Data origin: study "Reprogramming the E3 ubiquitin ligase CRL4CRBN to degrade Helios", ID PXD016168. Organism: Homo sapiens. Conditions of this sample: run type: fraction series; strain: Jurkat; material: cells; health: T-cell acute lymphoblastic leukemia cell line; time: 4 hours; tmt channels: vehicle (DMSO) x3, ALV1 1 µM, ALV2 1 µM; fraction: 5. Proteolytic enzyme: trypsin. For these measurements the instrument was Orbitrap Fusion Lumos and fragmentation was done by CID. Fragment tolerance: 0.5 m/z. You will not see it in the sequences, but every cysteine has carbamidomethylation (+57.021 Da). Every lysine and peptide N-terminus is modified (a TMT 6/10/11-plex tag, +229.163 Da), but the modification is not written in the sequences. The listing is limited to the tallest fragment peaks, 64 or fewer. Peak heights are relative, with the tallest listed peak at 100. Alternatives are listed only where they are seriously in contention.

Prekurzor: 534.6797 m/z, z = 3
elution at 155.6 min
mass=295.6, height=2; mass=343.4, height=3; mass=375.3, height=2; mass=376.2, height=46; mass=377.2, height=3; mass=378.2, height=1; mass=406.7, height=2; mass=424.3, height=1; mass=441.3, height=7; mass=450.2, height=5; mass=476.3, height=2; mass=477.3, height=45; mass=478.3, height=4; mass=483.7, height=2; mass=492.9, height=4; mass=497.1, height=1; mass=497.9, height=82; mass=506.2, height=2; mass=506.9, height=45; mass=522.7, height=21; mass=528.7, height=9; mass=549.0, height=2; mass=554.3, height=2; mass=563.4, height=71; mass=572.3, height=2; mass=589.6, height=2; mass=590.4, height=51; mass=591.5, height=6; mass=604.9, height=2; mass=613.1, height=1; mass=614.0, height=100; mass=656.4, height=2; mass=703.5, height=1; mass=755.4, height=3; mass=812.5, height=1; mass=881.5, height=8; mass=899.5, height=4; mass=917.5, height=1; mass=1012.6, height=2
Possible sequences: {"EAIIVGSIITK": 0.99}
Molecular formula: C68[13C]8H134N14[15N]2O20 | Explained intensity: 91% | Bond coverage: 7 of 10 | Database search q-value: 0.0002 | Protein: Bystin (BYSL, Q13895) | Location: 304-314
What each peak is:
* 376.2 = y1
* 477.3 = y2
* 590.4 = y3
* 703.5 = y4
* 656.4 = b4
* 755.4 = b5
* 812.5 = b6
* 406.7 = b6(2+)
* 899.5 = b7
* 450.2 = b7(2+)
* 1012.6 = b8
* 506.9 = b8(2+)
* 563.4 = b9(2+)
* 614.0 = b10(2+)
* 572.3 = y3-H2O
* 881.5 = b7-H2O
* 441.3 = b7-H2O(2+)
* 497.9 = b8-H2O(2+)
* 604.9 = b10-H2O(2+)
* 528.7 = prec-H2O(3+)
* 377.2 = y1 13C
* 478.3 = y2 13C
* 591.5 = y3 13C